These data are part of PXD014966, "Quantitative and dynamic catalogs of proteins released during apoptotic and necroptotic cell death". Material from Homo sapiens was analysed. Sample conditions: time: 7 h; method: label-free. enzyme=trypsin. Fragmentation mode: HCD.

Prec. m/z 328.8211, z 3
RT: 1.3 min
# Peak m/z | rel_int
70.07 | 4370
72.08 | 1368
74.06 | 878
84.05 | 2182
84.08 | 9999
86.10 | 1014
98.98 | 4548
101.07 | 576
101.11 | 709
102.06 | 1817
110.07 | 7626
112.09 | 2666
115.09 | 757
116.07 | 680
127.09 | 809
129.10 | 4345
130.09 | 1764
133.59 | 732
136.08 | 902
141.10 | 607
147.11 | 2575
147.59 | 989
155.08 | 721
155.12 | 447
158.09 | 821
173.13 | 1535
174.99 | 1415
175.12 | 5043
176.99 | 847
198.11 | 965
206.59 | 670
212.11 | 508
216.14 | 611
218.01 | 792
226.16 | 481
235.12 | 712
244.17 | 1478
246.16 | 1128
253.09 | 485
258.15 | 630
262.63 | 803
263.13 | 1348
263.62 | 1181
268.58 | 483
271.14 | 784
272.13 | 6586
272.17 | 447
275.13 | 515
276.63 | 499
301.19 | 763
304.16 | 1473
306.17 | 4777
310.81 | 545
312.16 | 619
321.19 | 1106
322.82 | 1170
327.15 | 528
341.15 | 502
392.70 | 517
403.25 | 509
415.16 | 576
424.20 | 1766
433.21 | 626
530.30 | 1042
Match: HREEEER
Match probability: 0.98
Modified residues: none | Theoretical neutral mass: 983.4421 Da | Mass error: -0.6 ppm | Explained intensity: 28% | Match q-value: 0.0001 | From protein: Mannosyl-oligosaccharide 1,2-alpha-mannosidase IB (MAN1A2, O60476) | Protein positions: 100-106 | Protein's organism: Homo sapiens | Observed mass: 983.441 Da | Order taken from the database: none
Annotated peaks:
Imm-E-H2O: 84.05
Imm-E: 102.06
Imm-H: 110.07
Imm-R-NH3: 112.09
b2++: 147.59
y1-NH3: 158.09
y1: 175.12
b3++: 212.11
b4++: 276.63
y2: 304.16
parent-H2O+++: 322.82
b5++: 341.15
y6++: 424.20
y3: 433.21